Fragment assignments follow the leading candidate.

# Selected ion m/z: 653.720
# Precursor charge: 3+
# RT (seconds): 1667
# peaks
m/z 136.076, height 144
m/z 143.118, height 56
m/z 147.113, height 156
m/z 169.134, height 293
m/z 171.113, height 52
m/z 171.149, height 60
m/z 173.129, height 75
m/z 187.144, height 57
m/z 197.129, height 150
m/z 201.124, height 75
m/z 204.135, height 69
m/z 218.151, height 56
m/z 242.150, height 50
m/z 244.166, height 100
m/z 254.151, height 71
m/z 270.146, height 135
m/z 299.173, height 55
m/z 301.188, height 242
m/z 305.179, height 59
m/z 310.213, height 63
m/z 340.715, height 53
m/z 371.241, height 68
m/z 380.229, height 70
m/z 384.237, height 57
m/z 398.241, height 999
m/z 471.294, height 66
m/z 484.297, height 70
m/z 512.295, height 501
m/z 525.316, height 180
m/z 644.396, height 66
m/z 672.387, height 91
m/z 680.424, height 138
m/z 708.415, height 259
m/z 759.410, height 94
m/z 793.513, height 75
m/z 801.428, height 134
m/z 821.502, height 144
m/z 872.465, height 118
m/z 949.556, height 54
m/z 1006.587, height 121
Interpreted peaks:
398.241: y4
512.295: b5
169.134: internal PV-CO
708.415: b7
301.188: y3
147.113: y1
197.129: internal PV
821.502: b8
680.424: a7
1006.587: b10
484.297: a5
380.229: y4-H2O
204.135: y2
310.213: internal PVL
305.179: b6++
384.237: b4
143.118: internal LG-CO
299.173: internal LQG
949.556: b9
171.113: internal LG
242.150: internal LQ
Peptide call: RLGGQPVLQGIDLTIPPGK, 99%
Modified residues: none
Molecular formula: C88H151N25O25
Monoisotopic mass: 1958.1313 Da
Cleavages seen: 11 of 18
Source protein: Toluene transporter subunit: ATP-binding component of ABC superfamily (yrbF, A0A0K2G874)
Position in protein: 10-28
Taxon: Nitrospira moscoviensis
Precursor neutral mass: 1958.138 Da

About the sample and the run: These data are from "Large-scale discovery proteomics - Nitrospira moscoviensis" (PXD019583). The biological source of the sample is Nitrospira moscoviensis. Sample conditions: strain: M-1; genome: NZ_CP011801.1; material: cells; medium: NOB mineral salts medium with nitrite; setting: membrane bioreactor, steady state; extract: membrane protein fraction (DDM solubilised). The digest was prepared with trypsin. MS instrument: Q Exactive.